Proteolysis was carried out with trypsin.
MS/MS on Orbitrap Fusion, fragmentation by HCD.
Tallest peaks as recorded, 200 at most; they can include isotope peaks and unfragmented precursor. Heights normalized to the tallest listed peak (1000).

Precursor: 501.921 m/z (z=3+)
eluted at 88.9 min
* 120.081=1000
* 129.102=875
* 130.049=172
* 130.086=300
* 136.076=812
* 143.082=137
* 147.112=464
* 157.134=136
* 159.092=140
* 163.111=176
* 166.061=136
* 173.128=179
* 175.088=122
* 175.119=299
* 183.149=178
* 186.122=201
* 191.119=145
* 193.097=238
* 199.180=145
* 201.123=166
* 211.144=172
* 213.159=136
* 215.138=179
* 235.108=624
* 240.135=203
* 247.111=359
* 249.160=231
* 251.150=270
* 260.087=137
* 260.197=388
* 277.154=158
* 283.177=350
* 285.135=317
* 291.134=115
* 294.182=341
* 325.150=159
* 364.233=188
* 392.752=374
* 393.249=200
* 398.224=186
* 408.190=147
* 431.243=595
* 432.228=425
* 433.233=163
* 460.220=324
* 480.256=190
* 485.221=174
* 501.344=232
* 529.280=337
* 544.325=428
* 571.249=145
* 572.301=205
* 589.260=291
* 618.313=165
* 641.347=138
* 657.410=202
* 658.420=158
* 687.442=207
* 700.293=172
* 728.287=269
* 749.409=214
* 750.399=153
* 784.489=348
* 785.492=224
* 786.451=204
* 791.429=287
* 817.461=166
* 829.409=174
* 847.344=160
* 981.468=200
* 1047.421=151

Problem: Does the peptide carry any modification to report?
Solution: Yes, cyclisation to pyroglutamate on the N-terminus.

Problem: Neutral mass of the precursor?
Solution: It is 1502.741 Da, since (m/z − 1.00728) × 3 gives that value.

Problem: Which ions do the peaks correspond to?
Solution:
y1 +K: 147.112
y2 +F: 294.182
y3 +H: 431.243
y4 +I: 544.325
y5 +I: 657.410
y6 +E: 786.451
b2 +(-17.03)-QK: 240.135
b4 +GY: 460.220
b5 +E: 589.260
b7 +EE: 847.344
y1-H2O: 129.102
y1-NH3: 130.086
y2-NH3: 277.154
b5-H2O: 571.249
b6-H2O: 700.293
a4: 432.228
int(IIH): 364.233
imm(F): 120.081
imm(Y): 136.076
a4 iso1: 433.233

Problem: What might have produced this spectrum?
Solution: (-17.03)-QKGYEEEIIHFK (prob. 99%)

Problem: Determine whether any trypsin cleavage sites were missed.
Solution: The missed-cleavage count is 1, with no cut after K2.

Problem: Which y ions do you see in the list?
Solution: y1, y2, y3, y4, y5 and y6.

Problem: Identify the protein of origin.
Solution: DNA repair protein RAD50 (RAD50, Q92878), residues 1078 to 1089.